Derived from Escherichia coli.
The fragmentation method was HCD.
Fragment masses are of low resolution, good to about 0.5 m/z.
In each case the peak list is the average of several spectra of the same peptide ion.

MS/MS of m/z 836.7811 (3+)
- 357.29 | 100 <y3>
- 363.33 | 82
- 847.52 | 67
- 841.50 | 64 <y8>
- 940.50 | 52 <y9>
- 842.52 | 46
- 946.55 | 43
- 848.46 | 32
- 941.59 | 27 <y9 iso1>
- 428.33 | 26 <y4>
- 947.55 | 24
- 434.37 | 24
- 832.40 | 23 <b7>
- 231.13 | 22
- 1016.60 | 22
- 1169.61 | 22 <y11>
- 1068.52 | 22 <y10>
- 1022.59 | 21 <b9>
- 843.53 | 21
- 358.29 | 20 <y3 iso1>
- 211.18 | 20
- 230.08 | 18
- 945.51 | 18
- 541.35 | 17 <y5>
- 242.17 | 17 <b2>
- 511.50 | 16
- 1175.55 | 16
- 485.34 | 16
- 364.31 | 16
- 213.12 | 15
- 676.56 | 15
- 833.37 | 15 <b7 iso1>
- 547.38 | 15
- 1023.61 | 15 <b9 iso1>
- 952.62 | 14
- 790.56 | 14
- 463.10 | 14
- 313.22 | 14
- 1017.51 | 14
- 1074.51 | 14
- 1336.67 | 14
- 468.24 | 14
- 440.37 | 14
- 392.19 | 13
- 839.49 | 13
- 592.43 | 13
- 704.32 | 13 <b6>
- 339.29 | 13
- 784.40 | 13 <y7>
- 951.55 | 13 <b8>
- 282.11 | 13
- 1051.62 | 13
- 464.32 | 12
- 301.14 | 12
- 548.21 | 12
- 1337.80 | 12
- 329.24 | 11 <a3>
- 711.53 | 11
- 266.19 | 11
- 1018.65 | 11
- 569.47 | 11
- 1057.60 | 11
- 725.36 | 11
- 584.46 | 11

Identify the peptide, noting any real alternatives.
  LKDFEAQL(+6)ASTETQVGNELAPLK | 0.99

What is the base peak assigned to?
Peak at m/z 357.29, assigned y3: the last 3 residues (PLK), charge 1+.